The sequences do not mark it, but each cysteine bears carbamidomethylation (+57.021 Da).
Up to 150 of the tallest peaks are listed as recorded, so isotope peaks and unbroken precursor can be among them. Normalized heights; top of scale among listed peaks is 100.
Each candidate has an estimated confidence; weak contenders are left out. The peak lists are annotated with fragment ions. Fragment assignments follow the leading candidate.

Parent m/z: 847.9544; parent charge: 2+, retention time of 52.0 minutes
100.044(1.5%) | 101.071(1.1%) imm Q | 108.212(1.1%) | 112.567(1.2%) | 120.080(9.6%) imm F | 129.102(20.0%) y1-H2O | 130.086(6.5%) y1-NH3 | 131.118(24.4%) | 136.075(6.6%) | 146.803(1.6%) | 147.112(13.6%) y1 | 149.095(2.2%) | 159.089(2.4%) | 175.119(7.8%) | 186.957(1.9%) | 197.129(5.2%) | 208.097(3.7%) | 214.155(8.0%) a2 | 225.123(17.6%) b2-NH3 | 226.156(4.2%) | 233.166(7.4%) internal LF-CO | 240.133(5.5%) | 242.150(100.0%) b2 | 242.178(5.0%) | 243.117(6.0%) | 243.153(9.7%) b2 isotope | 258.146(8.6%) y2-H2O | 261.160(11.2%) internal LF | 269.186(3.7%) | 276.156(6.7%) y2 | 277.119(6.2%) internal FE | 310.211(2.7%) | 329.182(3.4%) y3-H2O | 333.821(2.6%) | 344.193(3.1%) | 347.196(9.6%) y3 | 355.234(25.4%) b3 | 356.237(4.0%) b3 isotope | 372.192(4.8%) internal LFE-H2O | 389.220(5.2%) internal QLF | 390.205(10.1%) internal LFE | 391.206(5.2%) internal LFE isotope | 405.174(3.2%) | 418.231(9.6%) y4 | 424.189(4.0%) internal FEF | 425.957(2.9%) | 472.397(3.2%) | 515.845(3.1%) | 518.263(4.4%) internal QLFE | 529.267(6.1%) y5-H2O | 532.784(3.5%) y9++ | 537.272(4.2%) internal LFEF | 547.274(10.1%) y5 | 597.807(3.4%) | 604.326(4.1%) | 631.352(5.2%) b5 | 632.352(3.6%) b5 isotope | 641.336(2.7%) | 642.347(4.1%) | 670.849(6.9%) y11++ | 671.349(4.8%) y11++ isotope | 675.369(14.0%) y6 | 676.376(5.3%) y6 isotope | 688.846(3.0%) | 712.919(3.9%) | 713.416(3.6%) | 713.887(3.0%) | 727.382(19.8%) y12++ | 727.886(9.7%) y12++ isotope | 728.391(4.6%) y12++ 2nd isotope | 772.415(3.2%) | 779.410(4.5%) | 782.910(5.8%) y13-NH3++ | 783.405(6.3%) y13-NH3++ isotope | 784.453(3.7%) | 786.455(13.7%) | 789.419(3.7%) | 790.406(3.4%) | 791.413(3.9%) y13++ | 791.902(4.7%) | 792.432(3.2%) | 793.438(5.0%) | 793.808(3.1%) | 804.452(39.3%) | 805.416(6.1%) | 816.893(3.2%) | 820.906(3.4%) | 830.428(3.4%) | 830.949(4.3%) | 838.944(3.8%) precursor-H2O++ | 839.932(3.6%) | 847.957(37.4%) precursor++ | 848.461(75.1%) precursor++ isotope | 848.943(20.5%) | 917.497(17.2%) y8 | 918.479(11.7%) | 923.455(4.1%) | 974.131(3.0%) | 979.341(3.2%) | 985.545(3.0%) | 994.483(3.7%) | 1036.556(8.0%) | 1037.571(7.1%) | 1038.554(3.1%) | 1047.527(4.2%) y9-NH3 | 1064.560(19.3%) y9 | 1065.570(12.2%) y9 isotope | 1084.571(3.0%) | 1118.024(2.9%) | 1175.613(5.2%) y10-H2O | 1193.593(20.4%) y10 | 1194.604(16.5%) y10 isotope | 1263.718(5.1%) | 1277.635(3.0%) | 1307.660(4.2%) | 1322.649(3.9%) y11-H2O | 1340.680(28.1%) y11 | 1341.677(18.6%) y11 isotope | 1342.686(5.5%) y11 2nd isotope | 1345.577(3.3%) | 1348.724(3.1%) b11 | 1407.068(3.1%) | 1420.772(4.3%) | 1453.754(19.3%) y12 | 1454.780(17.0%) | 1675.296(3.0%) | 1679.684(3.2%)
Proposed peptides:
1. LQLFEFLEKEAAEK (confident)
PTMs: none
Elemental formula: C79H123N17O24
Precursor mass error: +0.9 ppm
Bond coverage: 12 of 13
Order not fixed by the main ion series: L7-E8

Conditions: Conditions of this sample: run type: standard. Tandem mass spectra were obtained by HCD. Material: synthetic peptides.